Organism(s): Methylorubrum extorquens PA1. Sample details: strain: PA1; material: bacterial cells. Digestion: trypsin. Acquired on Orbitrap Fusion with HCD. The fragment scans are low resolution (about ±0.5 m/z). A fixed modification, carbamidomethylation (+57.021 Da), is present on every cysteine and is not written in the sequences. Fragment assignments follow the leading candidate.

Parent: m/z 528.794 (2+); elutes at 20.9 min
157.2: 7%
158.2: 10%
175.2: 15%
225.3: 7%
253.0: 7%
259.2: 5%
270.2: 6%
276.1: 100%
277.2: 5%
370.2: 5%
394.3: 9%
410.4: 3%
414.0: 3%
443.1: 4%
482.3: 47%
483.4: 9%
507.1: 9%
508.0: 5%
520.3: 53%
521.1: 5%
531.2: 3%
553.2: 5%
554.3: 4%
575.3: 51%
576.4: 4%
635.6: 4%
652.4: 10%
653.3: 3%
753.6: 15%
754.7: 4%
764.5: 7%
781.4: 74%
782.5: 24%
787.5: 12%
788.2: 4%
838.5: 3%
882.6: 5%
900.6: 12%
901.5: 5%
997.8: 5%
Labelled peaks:
- 157.2: y1-H2O
- 158.2: y1-NH3
- 175.2: y1
- 259.2: y2-NH3
- 270.2: b2
- 276.1: y2
- 394.3: y7^2
- 482.3: b4
- 483.4: b4 M+1
- 553.2: b5
- 575.3: y5
- 576.4: y5 M+1
- 652.4: b6
- 653.3: b6 M+1
- 764.5: b7-NH3
- 781.4: b7
- 782.5: b7 M+1
- 787.5: y7
- 900.6: y8
- 901.5: y8 M+1
Possible identities:
  RLPDAVETR - 0.99
Modifications: none | Chemical formula: C44H77N15O15 | Monoisotopic mass: 1055.5724 Da | Matched intensity: 73% | Bond coverage: 7 of 8 | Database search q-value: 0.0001 | Protein match: D-glycerate dehydrogenase (BK022_06510, A0A1S1P7U0) | Location: 15-23 | Species: Methylorubrum extorquens | Neutral mass: 1055.573 Da | Order not fixed by the main ion series: P3-D4